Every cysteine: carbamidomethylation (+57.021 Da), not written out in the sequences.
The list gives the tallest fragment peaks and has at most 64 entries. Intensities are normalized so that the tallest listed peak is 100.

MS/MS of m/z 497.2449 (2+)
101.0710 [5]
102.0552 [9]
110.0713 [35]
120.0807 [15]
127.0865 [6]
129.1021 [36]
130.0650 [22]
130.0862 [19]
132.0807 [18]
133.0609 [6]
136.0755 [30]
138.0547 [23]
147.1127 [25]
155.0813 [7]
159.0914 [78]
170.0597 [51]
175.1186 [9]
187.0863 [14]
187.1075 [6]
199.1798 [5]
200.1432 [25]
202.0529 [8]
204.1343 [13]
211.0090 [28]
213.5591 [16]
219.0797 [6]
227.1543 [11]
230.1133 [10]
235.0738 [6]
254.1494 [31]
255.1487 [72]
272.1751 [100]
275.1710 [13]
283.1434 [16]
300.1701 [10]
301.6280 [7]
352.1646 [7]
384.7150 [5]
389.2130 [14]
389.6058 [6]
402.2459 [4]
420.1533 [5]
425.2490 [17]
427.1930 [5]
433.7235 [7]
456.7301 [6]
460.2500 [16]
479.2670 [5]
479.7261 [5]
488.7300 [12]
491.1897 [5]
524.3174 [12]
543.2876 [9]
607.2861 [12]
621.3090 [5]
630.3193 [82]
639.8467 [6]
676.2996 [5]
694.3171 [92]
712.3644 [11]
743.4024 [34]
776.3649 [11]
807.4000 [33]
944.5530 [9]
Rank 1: WLSM(ox)ANAGK
Certainty: 99%
Molecular formula: C43H68N12O13S | Monoisotopic mass: 992.4750 Da | Mass error: +0.3 ppm | Share of listed intensity explained: 50% | Specificity: one end was not made by the enzyme
Labelled peaks:
- 129.1021: y1-H2O
- 130.0862: y1-NH3
- 147.1127: y1
- 159.0914: immonium W
- 187.1075: y2-NH3
- 204.1343: y2
- 272.1751: a2
- 275.1710: y3
- 300.1701: b2
- 389.2130: y4
- 420.1533: int. SM(ox)AN
- 460.2500: y5
- 488.7300: p-NH3 2+
- 543.2876: y6-CH4SO
- 607.2861: y6
- 630.3193: y7-CH4SO
- 694.3171: y7
- 743.4024: y8-CH4SO
- 807.4000: y8

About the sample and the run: Taxonomy: Xenopus laevis. Experimental condition: material: calvaria bone (frontoparietal); time: stage NF60 (metamorphic tadpole). Protein cleavage by trypsin. MS/MS acquired on Q Exactive HF-X. Fragment m/z values are singly charged equivalents where a charge could be assigned, and as recorded otherwise.